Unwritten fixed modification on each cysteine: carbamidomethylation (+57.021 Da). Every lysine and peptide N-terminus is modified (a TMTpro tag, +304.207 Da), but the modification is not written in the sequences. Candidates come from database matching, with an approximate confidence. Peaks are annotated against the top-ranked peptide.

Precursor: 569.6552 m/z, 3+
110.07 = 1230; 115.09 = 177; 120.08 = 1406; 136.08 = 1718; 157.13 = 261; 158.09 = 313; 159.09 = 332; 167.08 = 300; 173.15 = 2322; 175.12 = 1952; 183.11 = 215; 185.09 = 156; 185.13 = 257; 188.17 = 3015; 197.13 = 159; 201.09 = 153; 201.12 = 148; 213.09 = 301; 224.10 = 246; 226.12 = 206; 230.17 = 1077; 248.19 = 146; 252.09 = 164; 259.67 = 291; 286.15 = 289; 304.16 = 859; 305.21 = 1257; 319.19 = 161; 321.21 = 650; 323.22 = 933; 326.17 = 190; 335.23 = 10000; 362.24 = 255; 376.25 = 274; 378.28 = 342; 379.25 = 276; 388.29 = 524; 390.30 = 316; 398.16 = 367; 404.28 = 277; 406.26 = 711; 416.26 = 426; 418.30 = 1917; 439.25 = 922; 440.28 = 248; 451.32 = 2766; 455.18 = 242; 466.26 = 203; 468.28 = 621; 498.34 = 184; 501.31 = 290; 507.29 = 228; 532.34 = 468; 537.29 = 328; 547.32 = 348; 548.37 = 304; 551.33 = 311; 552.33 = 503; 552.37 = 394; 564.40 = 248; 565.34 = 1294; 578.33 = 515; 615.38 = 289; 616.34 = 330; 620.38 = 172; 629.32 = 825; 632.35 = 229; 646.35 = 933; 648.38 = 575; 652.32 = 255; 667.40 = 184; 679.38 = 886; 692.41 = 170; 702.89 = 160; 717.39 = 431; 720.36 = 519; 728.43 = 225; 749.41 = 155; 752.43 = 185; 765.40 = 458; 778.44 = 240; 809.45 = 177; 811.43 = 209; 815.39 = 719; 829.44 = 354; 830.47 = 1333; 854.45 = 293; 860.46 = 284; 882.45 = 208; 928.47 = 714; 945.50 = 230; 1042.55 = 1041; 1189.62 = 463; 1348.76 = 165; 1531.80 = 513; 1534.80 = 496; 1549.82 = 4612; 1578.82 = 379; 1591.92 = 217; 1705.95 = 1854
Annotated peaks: {"175.12": "y1", "416.26": "y3", "616.34": "y5", "717.39": "y6", "830.47": "y7", "945.50": "y8", "1042.55": "y9", "1189.62": "y10", "362.24": "b1", "259.67": "b2^2+", "439.25": "b5^2+", "646.35": "b9^2+", "702.89": "b10^2+", "158.09": "y1-17", "286.15": "y2-17", "928.47": "y8-17", "501.31": "b2-17", "648.38": "b3-17", "860.46": "b5-17", "120.08": "imm F", "305.21": "tag ion"}
Suggested sequence: GRFPDLTAELQR (firm)
PTMs: only the fixed ones | Elemental formula: C69[13C]7H124N20[15N]2O22 | Share of listed intensity explained: 20% | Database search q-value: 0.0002 | Observed mass: 1705.944 Da | Order not fixed by the main ion series: A8-E9
Likely co-fragmented peptide: IM(ox)NVIGEPIDER (3+), giving y2 304.16, b2 565.34, y5 629.32, b3 679.38, b4 778.44, y7 815.39, b11 1531.80

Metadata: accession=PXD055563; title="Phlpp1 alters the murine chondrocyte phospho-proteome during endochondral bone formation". The biological source of the sample is Mus musculus. Conditions of this sample: material: chondrocytes; extract: total protein (unenriched); fraction: 05. Proteolytic enzyme: trypsin. Tandem mass spectra were obtained on Orbitrap Fusion Lumos.